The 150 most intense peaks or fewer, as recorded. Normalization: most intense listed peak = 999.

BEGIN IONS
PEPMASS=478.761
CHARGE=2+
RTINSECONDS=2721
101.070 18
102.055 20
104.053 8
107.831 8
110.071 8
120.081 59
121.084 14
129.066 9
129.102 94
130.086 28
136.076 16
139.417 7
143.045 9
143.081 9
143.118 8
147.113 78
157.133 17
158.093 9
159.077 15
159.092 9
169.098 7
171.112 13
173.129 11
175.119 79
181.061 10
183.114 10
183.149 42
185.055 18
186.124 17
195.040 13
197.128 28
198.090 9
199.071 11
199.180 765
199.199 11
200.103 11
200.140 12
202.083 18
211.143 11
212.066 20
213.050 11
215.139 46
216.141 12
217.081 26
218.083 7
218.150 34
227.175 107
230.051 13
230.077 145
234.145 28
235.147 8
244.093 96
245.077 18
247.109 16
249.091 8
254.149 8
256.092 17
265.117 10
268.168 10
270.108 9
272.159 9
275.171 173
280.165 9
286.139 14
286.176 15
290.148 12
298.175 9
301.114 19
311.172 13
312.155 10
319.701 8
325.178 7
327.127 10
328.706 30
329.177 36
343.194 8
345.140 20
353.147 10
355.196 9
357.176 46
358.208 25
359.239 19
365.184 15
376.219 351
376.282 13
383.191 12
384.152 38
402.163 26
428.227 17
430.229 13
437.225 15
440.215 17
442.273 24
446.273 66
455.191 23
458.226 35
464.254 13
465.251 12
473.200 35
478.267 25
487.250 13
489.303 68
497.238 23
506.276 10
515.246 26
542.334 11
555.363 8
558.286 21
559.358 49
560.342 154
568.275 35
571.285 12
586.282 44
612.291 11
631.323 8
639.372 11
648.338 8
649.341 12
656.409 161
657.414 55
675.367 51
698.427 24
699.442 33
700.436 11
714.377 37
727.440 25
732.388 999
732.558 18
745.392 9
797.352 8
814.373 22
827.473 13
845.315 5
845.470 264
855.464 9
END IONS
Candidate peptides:
* DNAPISALR (prob. 90%)
Modifications: none
Monoisotopic mass: 955.5087 Da
Share of listed intensity explained: 13%
Bond coverage: 6 of 8
Taxon: Cupriavidus metallidurans
Assigned peaks: y1 (175.12); y3 (359.24); y4 (446.27); y5 (559.36); y6 (656.41); y6^2+ (328.71); y7 (727.44); b2 (230.08); b3 (301.11); y1-17 (158.09); y5-17 (542.33); y6-18^2+ (319.70); b2-18 (212.07); b2-17 (213.05); a2 (202.08); y6 M+1 (657.41)

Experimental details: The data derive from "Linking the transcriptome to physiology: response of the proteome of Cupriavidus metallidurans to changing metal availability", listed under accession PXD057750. Origin (species): Cupriavidus metallidurans CH34. Conditions of this sample: medium: Tris-buffered mineral salt medium with sodium gluconate. enzyme=trypsin. Mass spectrometer Orbitrap Exploris 480, fragmentation HCD.